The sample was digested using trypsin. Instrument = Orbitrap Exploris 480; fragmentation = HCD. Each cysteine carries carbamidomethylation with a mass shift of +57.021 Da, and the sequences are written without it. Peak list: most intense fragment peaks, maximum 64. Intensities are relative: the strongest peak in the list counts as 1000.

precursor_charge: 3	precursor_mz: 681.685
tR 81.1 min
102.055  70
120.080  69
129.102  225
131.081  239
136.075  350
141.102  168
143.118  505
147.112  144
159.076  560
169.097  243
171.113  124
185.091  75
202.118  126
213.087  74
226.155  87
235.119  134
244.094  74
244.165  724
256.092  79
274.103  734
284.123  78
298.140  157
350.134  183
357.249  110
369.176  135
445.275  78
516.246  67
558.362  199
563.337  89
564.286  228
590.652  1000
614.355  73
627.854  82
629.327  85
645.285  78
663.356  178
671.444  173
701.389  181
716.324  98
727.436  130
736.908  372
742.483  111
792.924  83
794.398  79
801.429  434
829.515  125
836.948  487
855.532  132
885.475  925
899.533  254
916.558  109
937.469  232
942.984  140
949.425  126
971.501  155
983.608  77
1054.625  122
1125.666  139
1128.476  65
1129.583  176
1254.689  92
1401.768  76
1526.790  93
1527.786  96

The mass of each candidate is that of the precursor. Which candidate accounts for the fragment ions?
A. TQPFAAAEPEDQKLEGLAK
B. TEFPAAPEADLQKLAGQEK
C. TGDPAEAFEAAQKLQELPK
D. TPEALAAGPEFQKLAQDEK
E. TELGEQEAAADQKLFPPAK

It's C: TGDPAEAFEAAQKLQELPK.

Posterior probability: 0.99
Peaks accounted for:
y16+++ 590.652
y16++ 885.475
b3 274.103
y2 244.165
b2 159.076
y15++ 836.948
y14++ 801.429
y13++ 736.908
int PA 169.097
a2 131.081
y1-H2O 129.102
y12++ 701.389
int PA-CO 141.102
int PAE 298.140
y18++ 971.501
y1 147.112
y17++ 942.984
y10 1125.666
int PAEA 369.176
y7 855.532
y6 727.436
y9 1054.625
y3 357.249
y10++ 563.337
y2-H2O 226.155
y14-NH3++ 792.924
y11++ 627.854
b3-H2O 256.092
int DPA 284.123
int PAEAFE 645.285
y12 1401.768
int DP-CO 185.091
int DP 213.087
y5 614.355
imm E 102.055
imm F 120.080
int PAEAF 516.246